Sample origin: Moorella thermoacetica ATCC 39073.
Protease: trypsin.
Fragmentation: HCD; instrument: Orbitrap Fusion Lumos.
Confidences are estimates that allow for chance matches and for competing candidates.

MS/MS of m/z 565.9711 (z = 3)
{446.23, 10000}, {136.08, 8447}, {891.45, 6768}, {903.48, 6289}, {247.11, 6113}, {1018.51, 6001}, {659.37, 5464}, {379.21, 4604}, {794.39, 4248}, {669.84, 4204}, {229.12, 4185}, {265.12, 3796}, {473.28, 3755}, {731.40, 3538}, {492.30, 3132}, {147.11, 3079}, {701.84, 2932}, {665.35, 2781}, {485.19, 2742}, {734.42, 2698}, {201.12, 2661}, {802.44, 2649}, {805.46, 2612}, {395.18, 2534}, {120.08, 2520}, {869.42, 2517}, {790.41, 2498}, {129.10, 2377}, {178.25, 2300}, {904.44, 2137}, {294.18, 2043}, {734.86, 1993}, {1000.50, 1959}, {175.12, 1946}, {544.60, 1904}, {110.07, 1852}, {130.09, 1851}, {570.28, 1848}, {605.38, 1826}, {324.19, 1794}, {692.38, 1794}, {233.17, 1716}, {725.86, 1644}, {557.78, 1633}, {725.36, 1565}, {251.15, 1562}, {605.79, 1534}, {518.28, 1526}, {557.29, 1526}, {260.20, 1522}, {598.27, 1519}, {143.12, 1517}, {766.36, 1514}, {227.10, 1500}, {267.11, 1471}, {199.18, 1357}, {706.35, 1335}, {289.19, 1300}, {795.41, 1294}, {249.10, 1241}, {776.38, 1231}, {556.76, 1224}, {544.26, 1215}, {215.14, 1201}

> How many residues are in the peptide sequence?
14 residues in total.

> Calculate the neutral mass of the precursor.
Multiplying (m/z − 1.00728) by 3 gives a neutral mass of 1694.891 Da.

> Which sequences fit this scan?
1. LQHILEAPEEEIFK [very strong]

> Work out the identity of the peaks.
mz,ion
110.07,imm(H)
120.08,imm(F)
129.10,y1-H2O
130.09,y1-NH3
147.11,y1
294.18,y2
379.21,b3
446.23,y7(2+)
485.19,int PEEE
492.30,b4
598.27,int PEEEI
605.38,b5
665.35,y5
734.42,b6
776.38,y6-H2O
794.39,y6
805.46,b7
891.45,y7

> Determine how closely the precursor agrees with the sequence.
Theoretical m/z 565.9699; mass error +2.1 ppm.

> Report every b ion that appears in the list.
b3, b4, b5, b6 and b7.

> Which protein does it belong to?
Formylmethanofuran dehydrogenase, subunit E (Moth_1467, Q2RIG2), residues 137 to 150 (not unique: other genes encoding it, 2).

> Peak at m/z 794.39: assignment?
The annotation at m/z 794.39 is y6, which stands for the last 6 residues (EEEIFK), charge 1+.